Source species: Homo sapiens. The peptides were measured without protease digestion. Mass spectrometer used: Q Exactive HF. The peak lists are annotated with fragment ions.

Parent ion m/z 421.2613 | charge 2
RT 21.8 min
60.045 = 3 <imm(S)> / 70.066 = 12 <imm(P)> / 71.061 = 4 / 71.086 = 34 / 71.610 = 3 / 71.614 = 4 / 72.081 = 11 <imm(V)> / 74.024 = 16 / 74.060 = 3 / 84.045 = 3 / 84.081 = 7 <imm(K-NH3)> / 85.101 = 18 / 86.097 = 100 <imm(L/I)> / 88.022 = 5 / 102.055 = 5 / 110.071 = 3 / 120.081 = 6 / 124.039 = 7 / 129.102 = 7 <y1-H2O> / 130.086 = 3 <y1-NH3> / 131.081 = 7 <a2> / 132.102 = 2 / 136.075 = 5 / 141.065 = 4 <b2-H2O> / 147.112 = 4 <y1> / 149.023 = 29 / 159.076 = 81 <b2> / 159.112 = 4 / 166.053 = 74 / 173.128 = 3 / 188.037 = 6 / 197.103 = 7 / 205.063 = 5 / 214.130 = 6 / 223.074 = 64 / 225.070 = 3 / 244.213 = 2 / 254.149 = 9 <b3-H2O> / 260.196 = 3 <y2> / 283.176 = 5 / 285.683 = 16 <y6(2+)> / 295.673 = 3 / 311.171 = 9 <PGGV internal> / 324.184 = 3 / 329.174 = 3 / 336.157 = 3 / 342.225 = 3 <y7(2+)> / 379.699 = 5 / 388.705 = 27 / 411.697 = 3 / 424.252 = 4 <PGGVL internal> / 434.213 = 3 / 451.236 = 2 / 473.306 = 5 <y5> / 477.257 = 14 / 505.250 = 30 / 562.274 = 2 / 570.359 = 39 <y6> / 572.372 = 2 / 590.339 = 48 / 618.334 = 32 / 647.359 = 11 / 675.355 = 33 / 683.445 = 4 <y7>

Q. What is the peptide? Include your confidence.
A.
  ASLPGGVLK: 0.98

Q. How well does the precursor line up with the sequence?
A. theoretical_mz=421.2607; error=+1.4 ppm.

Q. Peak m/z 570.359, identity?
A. m/z 570.359 is assigned as y6, that is, the last 6 residues (PGGVLK), charge 1+.

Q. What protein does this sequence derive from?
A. G protein-regulated inducer of neurite outgrowth 3 (GPRIN3, Q6ZVF9), residues 411 to 419.

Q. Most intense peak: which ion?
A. The peak at m/z 86.097 is the ion imm(L/I), which here means the immonium ion of leucine or isoleucine.